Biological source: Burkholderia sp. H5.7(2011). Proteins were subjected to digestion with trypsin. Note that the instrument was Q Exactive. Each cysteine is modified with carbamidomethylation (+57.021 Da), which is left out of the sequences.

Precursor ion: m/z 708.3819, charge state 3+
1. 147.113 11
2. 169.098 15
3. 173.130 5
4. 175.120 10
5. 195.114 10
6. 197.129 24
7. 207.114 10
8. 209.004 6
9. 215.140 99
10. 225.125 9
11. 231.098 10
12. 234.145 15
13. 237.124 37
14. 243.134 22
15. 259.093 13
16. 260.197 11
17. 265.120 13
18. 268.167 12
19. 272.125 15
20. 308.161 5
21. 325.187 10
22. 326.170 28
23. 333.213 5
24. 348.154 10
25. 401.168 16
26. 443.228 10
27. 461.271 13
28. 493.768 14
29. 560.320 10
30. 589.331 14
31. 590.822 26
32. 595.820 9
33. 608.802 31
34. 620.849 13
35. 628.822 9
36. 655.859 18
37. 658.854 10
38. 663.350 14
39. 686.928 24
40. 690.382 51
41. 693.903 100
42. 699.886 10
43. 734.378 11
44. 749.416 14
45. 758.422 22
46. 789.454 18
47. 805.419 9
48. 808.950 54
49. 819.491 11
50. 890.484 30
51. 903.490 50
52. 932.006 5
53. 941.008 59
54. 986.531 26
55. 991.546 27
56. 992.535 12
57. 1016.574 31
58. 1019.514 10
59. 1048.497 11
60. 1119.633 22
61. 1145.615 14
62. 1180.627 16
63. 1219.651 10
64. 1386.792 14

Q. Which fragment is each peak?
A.
- 147.11: y1+
- 260.20: y2+
- 819.49: y8+
- 991.55: y10+
- 1119.63: y11+
- 560.32: y11++
- 1386.79: y14+
- 693.90: y14++
- 758.42: y15++
- 808.95: y16++
- 890.48: y17++
- 941.01: y18++
- 243.13: b2+
- 749.42: y15-H2O++
- 932.01: y18-H2O++
- 225.13: b2-H2O+
- 326.17: b3-H2O+
- 215.14: a2+
- 169.10: int. PA
- 231.10: int. TE
- 237.12: int. TY-CO
- 265.12: int. TY
- 268.17: int. PAV

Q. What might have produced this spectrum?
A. EITYTEPAVKGDTSSGKVLK
Reliability: 0.99
Competing matches: n/a

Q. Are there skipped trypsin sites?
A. Yes, 2: after K10 and K17.

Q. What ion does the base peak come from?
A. m/z 693.903 is y14++: the last 14 residues (PAVKGDTSSGKVLK), charge 2+.

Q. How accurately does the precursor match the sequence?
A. The expected m/z is 708.3792, making the error +3.8 ppm.

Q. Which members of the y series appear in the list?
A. y1, y2, y8, y10, y11, y14, y15, y16, y17 and y18.